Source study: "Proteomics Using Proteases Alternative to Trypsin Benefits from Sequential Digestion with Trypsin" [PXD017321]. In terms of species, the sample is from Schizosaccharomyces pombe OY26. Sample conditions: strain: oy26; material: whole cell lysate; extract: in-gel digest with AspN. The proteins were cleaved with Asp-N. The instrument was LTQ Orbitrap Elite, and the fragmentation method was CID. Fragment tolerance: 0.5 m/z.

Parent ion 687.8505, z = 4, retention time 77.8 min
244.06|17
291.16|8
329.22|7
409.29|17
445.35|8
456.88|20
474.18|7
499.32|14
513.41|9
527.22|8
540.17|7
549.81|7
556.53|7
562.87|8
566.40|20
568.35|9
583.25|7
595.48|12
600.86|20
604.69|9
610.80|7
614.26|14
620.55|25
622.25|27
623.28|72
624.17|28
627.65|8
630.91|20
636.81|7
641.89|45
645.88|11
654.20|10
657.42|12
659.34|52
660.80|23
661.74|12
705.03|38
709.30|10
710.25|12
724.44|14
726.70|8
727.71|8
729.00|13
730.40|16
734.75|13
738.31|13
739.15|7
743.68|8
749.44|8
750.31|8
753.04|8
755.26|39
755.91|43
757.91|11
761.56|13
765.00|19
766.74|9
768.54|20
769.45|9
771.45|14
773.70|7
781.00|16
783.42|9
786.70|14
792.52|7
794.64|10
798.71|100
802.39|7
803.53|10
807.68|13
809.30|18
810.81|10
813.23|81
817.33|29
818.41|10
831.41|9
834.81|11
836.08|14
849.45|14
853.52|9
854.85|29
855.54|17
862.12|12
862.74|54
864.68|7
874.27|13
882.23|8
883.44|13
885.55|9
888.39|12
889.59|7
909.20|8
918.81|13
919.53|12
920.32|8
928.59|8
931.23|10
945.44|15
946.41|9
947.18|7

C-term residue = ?
K = lysine.

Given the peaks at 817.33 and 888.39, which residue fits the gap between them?
Here the gap is 71.06, a match for alanine (A) with its residue mass of 71.04.

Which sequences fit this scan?
DAGLTGRKIIVDTYGGWGAHGGGAFSGK (high, 99%)

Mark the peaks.
813.23 = y17(2+) | 623.28 = y7 | 862.74 = y18(2+) | 755.26 = y16(2+) | 705.03 = y15(2+) | 817.33 = y9 | 624.17 = y7+i | 620.55 = b12(2+) | 566.40 = y6 or y12(2+) | 456.88 = b9(2+) | 244.06 = b3 | 781.00 = b15(2+) | 945.44 = y11 | 918.81 = y19(2+) | 888.39 = y10 | 818.41 = y9+i | 931.23 = b18(2+) | 946.41 = y11+i | 513.41 = b10(2+) | 291.16 = y3 | 562.87 = b11(2+)

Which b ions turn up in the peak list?
b3, b9, b10, b11, b12, b15 and b18.

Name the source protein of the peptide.
S-adenosylmethionine synthase (sam1, O60198), residues 245 to 272.

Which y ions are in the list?
y3, y7, y9, y10, y11, y15, y16, y17, y18 and y19.

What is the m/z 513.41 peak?
Assignment for m/z 513.41: b10(2+), i.e. the first 10 residues (DAGLTGRKII), charge 2+.